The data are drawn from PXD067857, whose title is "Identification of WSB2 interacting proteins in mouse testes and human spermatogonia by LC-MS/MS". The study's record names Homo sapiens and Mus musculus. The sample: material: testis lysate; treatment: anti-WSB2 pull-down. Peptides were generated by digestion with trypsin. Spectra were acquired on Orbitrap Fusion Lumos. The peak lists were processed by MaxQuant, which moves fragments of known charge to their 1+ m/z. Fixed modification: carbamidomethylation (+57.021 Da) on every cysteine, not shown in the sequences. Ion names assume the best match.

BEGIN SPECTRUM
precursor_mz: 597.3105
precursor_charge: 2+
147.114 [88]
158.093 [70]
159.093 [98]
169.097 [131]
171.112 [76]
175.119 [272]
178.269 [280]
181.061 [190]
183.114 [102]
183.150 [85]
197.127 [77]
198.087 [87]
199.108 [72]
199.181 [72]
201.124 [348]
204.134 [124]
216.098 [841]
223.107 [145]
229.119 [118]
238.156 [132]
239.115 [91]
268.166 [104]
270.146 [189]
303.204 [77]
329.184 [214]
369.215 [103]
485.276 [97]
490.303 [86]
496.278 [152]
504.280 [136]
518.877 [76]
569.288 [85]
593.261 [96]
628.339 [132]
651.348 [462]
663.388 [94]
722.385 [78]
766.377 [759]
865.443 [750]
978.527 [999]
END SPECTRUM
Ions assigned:
| m/z | ion |
|---|---|
| 175.119 | y1 |
| 504.280 | y4 |
| 651.348 | y5 |
| 766.377 | y6 |
| 865.443 | y7 |
| 978.527 | y8 |
| 216.098 | b2 |
| 329.184 | b3 |
| 158.093 | y1-NH3 |
| 198.087 | b2-H2O |
Proposed sequence: SQLVDFLTDR [99%]
Mods: none
Formula: C52H84N14O18
Theoretical neutral mass: 1192.6088 Da
Share of listed intensity explained: 56%
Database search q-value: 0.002
Protein's organism: Mus musculus
Observed mass: 1192.606 Da
Order taken from the database: S1-Q2, L7-D9